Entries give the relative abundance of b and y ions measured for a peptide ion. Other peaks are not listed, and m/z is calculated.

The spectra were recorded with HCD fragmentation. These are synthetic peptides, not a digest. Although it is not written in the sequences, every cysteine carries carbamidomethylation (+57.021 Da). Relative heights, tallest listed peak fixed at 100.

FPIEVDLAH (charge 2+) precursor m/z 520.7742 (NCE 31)
    pic 156.077 / 73 = y1
    pic 227.114 / 23 = y2
    pic 245.128 / 25 = b2
    pic 447.240 / 100 = y8^2
    pic 455.225 / 19 = y4
    pic 487.255 / 10 = b4
    pic 554.293 / 45 = y5
    pic 683.336 / 82 = y6
    pic 701.350 / 10 = b6
    pic 796.420 / 61 = y7
    pic 893.473 / 13 = y8

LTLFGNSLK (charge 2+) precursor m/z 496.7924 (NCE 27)
    pic 147.113 / 2 = y1
    pic 215.139 / 49 = b2
    pic 260.197 / 1 = y2
    pic 328.223 / 3 = b3
    pic 347.229 / 2 = y3
    pic 389.727 / 14 = y7^2
    pic 440.250 / 2 = y8^2
    pic 461.272 / 2 = y4
    pic 518.293 / 38 = y5
    pic 665.362 / 76 = y6
    pic 778.446 / 100 = y7
    pic 879.493 / 31 = y8

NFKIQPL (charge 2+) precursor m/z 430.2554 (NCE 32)
    pic 132.102 / 6 = y1
    pic 229.155 / 100 = y2
    pic 262.119 / 10 = b2
    pic 316.182 / 1 = b5^2
    pic 357.213 / 2 = y3
    pic 364.708 / 1 = b6^2
    pic 390.214 / 5 = b3
    pic 503.298 / 15 = b4
    pic 598.392 / 11 = y5
    pic 631.356 / 20 = b5
    pic 745.461 / 2 = y6

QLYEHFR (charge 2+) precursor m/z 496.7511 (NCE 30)
    pic 175.119 / 17 = y1
    pic 242.150 / 8 = b2
    pic 294.648 / 4 = y4^2
    pic 322.187 / 27 = y2
    pic 376.180 / 23 = y5^2
    pic 405.213 / 3 = b3
    pic 432.722 / 5 = y6^2
    pic 459.246 / 47 = y3
    pic 588.289 / 41 = y4
    pic 751.352 / 100 = y5
    pic 864.436 / 11 = y6